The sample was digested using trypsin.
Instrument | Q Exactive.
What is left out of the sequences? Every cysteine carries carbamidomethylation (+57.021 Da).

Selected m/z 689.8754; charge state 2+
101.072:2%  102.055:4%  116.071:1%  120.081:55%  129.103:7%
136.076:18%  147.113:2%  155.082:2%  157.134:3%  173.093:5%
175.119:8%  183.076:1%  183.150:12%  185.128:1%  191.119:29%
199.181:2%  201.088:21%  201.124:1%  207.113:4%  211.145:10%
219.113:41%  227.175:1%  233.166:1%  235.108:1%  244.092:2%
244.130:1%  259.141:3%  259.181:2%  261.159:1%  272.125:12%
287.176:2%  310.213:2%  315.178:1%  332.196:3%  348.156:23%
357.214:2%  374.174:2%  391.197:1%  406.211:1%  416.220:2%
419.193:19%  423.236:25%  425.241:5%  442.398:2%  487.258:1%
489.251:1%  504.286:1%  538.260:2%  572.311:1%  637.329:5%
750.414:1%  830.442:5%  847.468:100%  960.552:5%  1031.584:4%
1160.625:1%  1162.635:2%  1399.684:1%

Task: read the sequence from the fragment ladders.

Precursor m/z 689.8754 at 2+ works out to 1377.736 Da neutral mass.

Beginning at water plus a proton (19.018), read the y ions from the C-terminus:
y1 175.119: +156.101 = R
y3 423.236: +248.117 = a gap that fits F + T (order open)
y4 538.260: +115.024 = D
y5 637.329: +99.069 = V
y6 750.414: +113.085 = L/I
y7 847.468: +97.054 = P
y8 960.552: +113.084 = L/I
y9 1031.584: +71.032 = A
y10 1160.625: +129.041 = E
Beyond the last y ion, up to the whole peptide (MH+): 218.12 = a gap that fits A + F (order open)

The b series goes from the N-terminus, and its starting value is a proton (1.007):
b2 219.113: +218.106 = a gap that fits A + F (order open)
b3 348.156: +129.043 = E
b4 419.193: +71.037 = A

Combined: (218.106 Da)EALPLVD(248.117 Da)R. These steps give only the mass of each gap. Each L may be isoleucine.

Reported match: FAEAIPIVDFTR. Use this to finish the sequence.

Gap 218.106 -> FA (218.106)
Gap 248.117 -> FT (248.116)
Peptide mass: 1377.729 Da (calculated).

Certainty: near certain
Labelled peaks:
- 102.06: E immonium
- 120.08: F immonium
- 157.13: int(AI-CO)
- 173.09: int(AE-CO)
- 175.12: y(1)
- 183.08: int(AE-H2O)
- 183.15: int(IP-CO)
- 185.13: int(AI)
- 191.12: a(2)
- 201.09: int(AE)
- 211.15: int(IP)
- 219.11: b(2)
- 259.14: y(2)-NH3
- 272.13: int(AEA)
- 310.21: int(PIV)
- 348.16: b(3)
- 391.20: a(4)
- 406.21: y(3)-NH3
- 419.19: b(4)
- 423.24: y(3)
- 425.24: int(PIVD)
- 538.26: y(4)
- 572.31: y(10)-NH3++
- 637.33: y(5)
- 750.41: y(6)
- 830.44: y(7)-NH3
- 847.47: y(7)
- 960.55: y(8)
- 1031.58: y(9)
- 1160.63: y(10)